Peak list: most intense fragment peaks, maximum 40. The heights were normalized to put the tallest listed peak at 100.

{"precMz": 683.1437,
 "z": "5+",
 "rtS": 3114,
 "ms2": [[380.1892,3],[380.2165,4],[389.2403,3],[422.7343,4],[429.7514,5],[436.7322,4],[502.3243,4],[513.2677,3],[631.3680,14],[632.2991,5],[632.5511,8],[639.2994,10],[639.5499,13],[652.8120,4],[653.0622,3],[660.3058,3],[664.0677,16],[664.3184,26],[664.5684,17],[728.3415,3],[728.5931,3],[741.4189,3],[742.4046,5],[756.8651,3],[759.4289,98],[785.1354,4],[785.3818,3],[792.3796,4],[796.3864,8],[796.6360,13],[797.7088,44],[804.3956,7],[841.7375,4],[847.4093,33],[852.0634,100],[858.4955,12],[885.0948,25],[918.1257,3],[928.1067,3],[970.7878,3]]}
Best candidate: unknown

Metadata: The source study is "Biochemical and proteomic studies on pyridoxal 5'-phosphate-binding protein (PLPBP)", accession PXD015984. The sample originates from Homo sapiens. The sample: treatment: DSSO cross-linking. Peptides were generated by digestion with trypsin. Spectra were acquired by CID fragmentation; the instrument was Orbitrap Fusion ETD.